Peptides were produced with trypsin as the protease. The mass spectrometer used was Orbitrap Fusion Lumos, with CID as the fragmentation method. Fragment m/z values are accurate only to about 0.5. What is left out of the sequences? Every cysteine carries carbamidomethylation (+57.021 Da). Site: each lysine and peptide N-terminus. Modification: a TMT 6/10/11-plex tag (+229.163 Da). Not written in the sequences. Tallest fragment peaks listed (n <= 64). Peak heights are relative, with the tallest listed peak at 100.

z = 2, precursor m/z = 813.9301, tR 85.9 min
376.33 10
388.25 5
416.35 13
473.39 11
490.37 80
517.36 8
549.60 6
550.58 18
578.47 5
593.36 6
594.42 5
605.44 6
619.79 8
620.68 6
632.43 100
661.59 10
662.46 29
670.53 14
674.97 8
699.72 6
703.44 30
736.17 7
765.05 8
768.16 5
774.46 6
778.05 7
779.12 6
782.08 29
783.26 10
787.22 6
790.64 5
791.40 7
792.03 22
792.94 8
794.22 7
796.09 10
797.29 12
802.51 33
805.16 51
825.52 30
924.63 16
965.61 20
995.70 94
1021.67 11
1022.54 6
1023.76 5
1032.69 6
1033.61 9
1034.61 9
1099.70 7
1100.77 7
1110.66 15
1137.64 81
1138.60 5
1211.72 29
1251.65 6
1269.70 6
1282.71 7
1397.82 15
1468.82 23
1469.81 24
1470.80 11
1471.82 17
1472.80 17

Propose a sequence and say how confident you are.
WTDAVYGDNK
Confidence: high

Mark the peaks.
y1+ 376.33
y2+ 490.37
y3+ 605.44
y4+ 662.46
y5+ 825.52
y6+ 924.63
y7+ 995.70
y8+ 1110.66
y9+ 1211.72
b1+ 416.35
b2+ 517.36
b3+ 632.43
b4+ 703.44
b5+ 802.51
b6+ 965.61
b8+ 1137.64
b9+ 1251.65
y2-NH3+ 473.39
a1+ 388.25
a5+ 774.46
parent-H2O++ 805.16
b8+ 13C 1138.60

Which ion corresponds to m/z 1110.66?
m/z 1110.66 corresponds to y8+, i.e. the last 8 residues (DAVYGDNK), charge 1+.

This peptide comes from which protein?
5'-3' DNA helicase ZGRF1 (ZGRF1, Q86YA3), residues 650 to 659.

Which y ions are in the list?
y1, y2, y3, y4, y5, y6, y7, y8 and y9.